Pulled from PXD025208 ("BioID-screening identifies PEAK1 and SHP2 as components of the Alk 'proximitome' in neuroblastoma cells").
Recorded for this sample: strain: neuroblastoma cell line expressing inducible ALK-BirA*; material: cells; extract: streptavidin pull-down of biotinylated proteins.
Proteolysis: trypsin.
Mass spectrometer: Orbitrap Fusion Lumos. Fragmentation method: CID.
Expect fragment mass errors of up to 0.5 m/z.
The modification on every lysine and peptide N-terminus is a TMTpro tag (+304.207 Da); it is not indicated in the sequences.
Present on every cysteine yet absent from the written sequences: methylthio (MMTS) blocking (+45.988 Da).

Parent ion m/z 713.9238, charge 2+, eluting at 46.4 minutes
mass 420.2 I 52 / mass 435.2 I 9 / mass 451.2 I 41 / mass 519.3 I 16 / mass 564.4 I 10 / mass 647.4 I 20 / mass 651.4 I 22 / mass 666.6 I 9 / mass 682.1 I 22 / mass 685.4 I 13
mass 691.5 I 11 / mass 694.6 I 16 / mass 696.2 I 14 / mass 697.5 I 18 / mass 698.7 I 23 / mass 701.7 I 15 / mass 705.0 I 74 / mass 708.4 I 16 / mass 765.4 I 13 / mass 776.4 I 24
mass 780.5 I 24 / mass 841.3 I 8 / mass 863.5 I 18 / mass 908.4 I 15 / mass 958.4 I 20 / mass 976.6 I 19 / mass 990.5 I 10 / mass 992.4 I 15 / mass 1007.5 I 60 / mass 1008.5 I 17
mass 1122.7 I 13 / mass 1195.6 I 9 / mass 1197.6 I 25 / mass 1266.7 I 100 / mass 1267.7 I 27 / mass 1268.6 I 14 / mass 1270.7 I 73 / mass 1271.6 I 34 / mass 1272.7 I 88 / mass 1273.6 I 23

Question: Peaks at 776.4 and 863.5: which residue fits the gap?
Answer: A difference of 87.1 is observed; it matches serine (S), residue mass 87.0.

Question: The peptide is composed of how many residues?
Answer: 7 amino acid residues.

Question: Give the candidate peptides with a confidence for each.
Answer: DVQESLK - almost certain

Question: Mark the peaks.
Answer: precursor-H2O²⁺ (705.0) | y(6) (1007.5) | b(1) (420.2) | y(1) (451.2) | b(4) (776.4) | y(4) (780.5) | y(3) (651.4) | b(6)-H2O (958.4) | b(3) (647.4) | b(6) (976.6) | b(5) (863.5) | y(6) iso1 (1008.5) | b(2) (519.3) | y(5) (908.4) | y(2) (564.4) | y(6)-NH3 (990.5)

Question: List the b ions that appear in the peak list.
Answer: b1, b2, b3, b4, b5 and b6.

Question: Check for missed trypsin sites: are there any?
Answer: No, none.

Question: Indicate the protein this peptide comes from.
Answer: Origin recognition complex subunit 2 (ORC2, Q13416), residues 77 to 83.